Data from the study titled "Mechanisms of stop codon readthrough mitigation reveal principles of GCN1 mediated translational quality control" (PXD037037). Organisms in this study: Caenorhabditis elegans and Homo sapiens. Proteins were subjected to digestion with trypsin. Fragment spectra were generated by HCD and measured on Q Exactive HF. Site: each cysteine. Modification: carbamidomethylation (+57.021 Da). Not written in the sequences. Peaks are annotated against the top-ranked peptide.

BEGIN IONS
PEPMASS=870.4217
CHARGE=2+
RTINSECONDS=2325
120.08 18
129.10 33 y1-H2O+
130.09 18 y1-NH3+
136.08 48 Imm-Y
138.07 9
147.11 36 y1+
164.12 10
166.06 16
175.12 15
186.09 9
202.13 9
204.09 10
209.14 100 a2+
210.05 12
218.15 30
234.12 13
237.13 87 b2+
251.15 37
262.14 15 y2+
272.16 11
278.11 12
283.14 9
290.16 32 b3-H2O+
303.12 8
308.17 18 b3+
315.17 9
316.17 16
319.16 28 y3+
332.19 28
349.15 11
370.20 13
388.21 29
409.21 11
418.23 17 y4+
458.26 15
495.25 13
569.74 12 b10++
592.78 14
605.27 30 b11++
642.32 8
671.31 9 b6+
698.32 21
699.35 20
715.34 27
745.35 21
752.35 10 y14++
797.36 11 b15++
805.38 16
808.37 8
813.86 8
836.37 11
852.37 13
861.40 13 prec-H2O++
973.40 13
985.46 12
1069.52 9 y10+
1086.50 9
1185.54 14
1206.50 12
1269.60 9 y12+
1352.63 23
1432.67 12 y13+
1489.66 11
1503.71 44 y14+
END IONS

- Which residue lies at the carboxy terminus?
  Lysine, written K.

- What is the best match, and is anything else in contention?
  HVAYAESHDQALVGDK (0.99)

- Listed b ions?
  b2, b3, b6, b10, b11 and b15.